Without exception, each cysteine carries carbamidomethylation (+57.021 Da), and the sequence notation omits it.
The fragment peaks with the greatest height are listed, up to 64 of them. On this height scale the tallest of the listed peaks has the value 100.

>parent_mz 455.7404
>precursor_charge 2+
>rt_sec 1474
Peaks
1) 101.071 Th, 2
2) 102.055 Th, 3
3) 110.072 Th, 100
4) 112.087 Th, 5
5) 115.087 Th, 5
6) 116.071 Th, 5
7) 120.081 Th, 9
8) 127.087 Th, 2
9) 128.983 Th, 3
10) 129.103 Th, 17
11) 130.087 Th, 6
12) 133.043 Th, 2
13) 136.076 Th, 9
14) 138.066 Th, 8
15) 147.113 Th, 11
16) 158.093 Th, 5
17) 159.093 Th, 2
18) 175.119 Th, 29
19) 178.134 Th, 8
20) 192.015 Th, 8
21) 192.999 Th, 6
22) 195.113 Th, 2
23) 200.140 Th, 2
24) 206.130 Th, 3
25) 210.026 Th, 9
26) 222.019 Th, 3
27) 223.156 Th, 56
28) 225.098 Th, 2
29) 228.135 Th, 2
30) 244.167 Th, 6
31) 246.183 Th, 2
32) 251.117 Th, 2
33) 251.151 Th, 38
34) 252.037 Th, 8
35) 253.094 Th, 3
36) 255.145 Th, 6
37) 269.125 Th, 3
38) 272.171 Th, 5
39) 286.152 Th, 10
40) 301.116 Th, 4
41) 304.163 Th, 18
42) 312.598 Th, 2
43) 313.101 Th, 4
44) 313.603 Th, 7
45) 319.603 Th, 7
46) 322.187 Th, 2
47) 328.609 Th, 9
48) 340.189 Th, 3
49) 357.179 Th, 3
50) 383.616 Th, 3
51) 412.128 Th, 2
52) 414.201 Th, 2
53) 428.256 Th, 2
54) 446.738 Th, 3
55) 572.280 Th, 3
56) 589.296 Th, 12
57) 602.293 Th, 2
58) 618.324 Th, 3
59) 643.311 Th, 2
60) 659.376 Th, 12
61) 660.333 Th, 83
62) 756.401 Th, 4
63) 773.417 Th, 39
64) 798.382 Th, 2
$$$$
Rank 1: HLAGVEER
Match confidence: 0.99
Modifications: none
Explained intensity: 64%
Cleavages seen: 5 of 7
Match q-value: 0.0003
Order not shown by the fragments: G4-E6
Peaks accounted for:
m/z 102.055: immonium E
m/z 110.072: immonium H
m/z 112.087: immonium R-17
m/z 158.093: y(1)-17
m/z 175.119: y(1)
m/z 223.156: a(2)
m/z 228.135: internal-AGV
m/z 251.151: b(2)
m/z 286.152: y(2)-18
m/z 304.163: y(2)
m/z 322.187: b(3)
m/z 357.179: internal-AGVE
m/z 446.738: prec-18(2+)
m/z 589.296: y(5)
m/z 643.311: y(6)-17
m/z 660.333: y(6)
m/z 773.417: y(7)

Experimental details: Taxonomy: Bombyx mori. Recorded for this sample: material: whole animal; time: pupa, day 3 post-pupation; stage: pupa. Protease used: trypsin. MS instrument: Orbitrap Exploris 480 | fragmentation: HCD.